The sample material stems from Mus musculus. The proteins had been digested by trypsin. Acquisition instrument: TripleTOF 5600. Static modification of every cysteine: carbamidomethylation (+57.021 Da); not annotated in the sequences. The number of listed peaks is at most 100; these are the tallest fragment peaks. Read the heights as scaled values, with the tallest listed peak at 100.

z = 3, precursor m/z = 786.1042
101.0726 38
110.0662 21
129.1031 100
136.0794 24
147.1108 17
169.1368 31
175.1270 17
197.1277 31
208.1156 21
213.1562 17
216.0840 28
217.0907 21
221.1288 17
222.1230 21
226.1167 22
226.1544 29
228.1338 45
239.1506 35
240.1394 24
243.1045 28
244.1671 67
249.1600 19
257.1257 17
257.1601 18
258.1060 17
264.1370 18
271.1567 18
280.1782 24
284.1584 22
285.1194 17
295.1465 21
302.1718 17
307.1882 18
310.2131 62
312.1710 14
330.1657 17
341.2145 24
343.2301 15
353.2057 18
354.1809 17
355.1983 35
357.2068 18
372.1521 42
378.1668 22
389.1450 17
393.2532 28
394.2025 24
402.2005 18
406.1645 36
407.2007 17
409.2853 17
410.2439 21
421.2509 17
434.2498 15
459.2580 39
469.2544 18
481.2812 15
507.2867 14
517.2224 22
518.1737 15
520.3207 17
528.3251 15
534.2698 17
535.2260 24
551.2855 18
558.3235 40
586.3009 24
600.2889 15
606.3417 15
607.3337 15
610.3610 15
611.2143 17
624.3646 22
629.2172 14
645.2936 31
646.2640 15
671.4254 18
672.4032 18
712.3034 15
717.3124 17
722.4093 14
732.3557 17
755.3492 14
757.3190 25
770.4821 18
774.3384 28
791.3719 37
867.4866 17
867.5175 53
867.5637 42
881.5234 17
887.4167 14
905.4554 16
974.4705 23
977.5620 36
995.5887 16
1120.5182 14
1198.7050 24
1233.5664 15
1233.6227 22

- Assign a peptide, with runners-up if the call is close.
  KQYNQEITDLKQPVLVSQPK - 0.99

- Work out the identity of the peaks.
  147.11: y1 +K; 244.17: y2 +P; 459.26: y4 +SQ; 558.32: y5 +V; 770.48: y7 +VL; 867.52: y8 +P; 995.59: y9 +Q; 257.16: b2 +KQ; 534.27: b4 +YN; 791.37: b6 +QE; 1120.52: b9 +ITD; 1233.62: b10 +L; 129.10: y1-H2O; 226.15: y2-H2O; 355.20: y3-NH3; 221.13: y4-H2O++; 271.16: y5-NH3++; 977.56: y9-H2O; 239.15: b2-H2O; 645.29: b5-NH3; 774.34: b6-NH3; 887.42: b7-NH3; 310.21: internal PVL; 330.17: internal ITD; 372.15: internal NQE; 101.07: imm. Q

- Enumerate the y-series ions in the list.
  y1, y2, y4, y5, y7, y8 and y9.